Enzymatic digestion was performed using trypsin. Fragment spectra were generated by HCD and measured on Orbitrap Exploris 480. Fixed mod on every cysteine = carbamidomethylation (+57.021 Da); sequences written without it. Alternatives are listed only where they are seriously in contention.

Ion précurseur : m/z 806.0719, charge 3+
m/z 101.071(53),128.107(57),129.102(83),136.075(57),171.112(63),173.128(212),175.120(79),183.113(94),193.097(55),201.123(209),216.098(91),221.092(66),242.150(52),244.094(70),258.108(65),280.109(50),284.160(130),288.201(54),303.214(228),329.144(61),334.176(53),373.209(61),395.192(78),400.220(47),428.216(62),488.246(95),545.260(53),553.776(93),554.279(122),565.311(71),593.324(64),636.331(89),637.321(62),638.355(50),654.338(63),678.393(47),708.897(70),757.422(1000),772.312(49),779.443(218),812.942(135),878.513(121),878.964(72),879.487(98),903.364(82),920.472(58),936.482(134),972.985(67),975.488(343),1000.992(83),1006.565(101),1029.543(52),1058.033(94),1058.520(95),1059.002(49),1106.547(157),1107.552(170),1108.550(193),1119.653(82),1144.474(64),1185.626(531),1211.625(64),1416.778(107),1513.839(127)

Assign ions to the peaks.
101.071 → Imm-Q
173.128 → a2
175.120 → y1
183.113 → b2-H2O
201.123 → b2
216.098 → int TN
244.094 → int NE
284.160 → b3-H2O
303.214 → y2
395.192 → int PPAE
545.260 → b5
565.311 → y4
636.331 → int PPAELQ
678.393 → y5
708.897 → y12²⁺
757.422 → y13²⁺
779.443 → y6
812.942 → y14-NH3²⁺
878.513 → y7
878.964 → y15²⁺
903.364 → b8
936.482 → y16²⁺
1000.992 → y17²⁺
1006.565 → y8
1058.033 → y18²⁺
1108.550 → y19²⁺
1119.653 → y9
1416.778 → y12
1513.839 → y13

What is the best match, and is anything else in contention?
* VTTNEDDQPPAELQVTLFDKR [almost certain, 99%]
Likely co-fragmented peptide: VAAGEPLPFAQEDIR [z=2] - b2 171.112, b3 242.150, y2 288.201, b5 428.216, b7 638.355, y8 975.488, y10 1185.626